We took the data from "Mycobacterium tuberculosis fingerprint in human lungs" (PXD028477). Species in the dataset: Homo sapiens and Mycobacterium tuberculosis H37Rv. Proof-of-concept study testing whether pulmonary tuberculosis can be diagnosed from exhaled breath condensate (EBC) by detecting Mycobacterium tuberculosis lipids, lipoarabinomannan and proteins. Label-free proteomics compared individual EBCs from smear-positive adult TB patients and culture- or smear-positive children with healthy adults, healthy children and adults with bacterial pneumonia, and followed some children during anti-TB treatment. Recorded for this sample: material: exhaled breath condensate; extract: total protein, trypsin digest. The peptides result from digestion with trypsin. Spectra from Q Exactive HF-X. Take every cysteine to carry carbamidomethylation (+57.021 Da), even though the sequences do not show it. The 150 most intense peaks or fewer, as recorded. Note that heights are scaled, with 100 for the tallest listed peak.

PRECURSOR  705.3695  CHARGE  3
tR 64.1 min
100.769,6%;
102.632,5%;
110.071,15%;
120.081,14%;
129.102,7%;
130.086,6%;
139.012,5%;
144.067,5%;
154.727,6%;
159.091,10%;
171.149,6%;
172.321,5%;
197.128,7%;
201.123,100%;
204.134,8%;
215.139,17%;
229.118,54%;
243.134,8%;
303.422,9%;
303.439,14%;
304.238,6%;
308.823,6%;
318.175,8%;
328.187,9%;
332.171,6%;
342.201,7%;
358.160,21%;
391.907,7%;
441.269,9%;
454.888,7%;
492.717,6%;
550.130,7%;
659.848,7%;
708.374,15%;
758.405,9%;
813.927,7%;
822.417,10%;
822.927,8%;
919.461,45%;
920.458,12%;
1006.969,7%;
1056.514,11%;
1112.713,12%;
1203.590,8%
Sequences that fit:
1) DLEIEVVLFHPNYNINGK (confidence 99%)
Chemical formula: C97H148N24O29; Mass error: +1.1 ppm; Matched intensity: 66%; Protein's organism: Homo sapiens; Neutral mass: 2113.087 Da
Annotated peaks:
- imm(H), 110.071
- imm(F), 120.081
- y1-H2O, 129.102
- y1-NH3, 130.086
- a2, 201.123
- y2, 204.134
- LE-CO internal, 215.139
- b2, 229.118
- LE internal, 243.134
- y3, 318.175
- EVV internal, 328.187
- IEV internal, 342.201
- b3, 358.160
- IEVV internal, 441.269
- y7, 822.417
- y8, 919.461
- y8 M+1, 920.458
- y9, 1056.514
- y10, 1203.590